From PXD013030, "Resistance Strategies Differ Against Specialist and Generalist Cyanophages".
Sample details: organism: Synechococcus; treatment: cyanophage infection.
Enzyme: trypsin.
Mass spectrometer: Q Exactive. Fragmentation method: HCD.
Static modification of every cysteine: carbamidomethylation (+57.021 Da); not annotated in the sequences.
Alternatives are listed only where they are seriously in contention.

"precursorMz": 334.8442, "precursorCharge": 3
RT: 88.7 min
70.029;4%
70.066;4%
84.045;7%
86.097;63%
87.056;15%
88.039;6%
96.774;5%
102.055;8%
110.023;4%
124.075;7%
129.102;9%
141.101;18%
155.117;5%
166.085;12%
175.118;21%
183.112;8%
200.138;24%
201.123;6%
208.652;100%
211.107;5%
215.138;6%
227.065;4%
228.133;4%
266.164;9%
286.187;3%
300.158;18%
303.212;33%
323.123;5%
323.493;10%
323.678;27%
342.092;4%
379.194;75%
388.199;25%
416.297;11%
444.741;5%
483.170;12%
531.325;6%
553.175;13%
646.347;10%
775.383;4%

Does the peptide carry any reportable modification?
No reportable modification.

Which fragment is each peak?
175.118 [y1], 303.212 [y2], 416.297 [y3], 208.652 [y3^2], 531.325 [y4], 266.164 [y4^2], 646.347 [y5], 323.678 [y5^2], 775.383 [y6], 388.199 [y6^2], 444.741 [y7^2], 228.133 [b2], 286.187 [y2-17], 379.194 [y6-18^2], 211.107 [b2-17], 87.056 [a1], 200.138 [a2], 84.045 [E-18 immonium], 86.097 [L/I immonium], 88.039 [D immonium], 102.055 [E immonium]

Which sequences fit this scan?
{"NLEDDLKR": "high"}

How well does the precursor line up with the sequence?
Error -3.4 ppm vs. calculated m/z 334.8453.

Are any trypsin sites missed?
1 skipped, after K7.

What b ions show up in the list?
b2.